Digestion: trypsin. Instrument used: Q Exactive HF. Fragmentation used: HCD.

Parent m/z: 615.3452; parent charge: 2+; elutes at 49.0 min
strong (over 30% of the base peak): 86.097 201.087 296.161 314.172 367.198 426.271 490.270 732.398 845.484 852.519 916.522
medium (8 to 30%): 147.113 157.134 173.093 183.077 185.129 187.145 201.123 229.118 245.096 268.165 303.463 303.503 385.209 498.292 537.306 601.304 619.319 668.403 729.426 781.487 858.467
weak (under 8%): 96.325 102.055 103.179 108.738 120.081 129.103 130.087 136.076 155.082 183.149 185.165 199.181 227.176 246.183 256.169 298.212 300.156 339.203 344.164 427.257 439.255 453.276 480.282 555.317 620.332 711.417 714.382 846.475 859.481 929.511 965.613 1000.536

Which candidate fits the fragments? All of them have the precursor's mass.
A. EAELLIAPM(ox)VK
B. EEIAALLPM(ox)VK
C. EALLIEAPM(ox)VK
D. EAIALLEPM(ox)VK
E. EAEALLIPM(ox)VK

D, namely EAIALLEPM(ox)VK. b and y ions with a match: 4 for A, 3 for B, 7 for C, 11 for D and 4 for E.

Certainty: 99%
Ions assigned: 490.27 [y4], 86.10 [imm(L/I)], 732.40 [y6], 201.09 [b2], 916.52 [y8], 845.48 [y7], 426.27 [y4-CH4SO], 296.16 [b3-H2O], 367.20 [b4-H2O], 314.17 [b3], 852.52 [y8-CH4SO], 385.21 [b4], 619.32 [y5], 668.40 [y6-CH4SO], 781.49 [y7-CH4SO], 185.13 [int(AI)], 173.09 [a2], 601.30 [y5-H2O], 157.13 [int(AI-CO)], 183.08 [b2-H2O], 147.11 [y1], 245.10 [int(PM(ox))], 498.29 [b5], 102.06 [a1], 298.21 [int(IAL)], 344.16 [int(PM(ox)V)], 129.10 [y1-H2O], 427.26 [int(ALLE)], 227.18 [int(LL)], 130.09 [y1-NH3], 256.17 [int(AIA)], 199.18 [int(LL-CO)], 246.18 [y2], 714.38 [y6-H2O], 480.28 [b5-H2O], 555.32 [y5-CH4SO], 453.28 [int(LLEP)]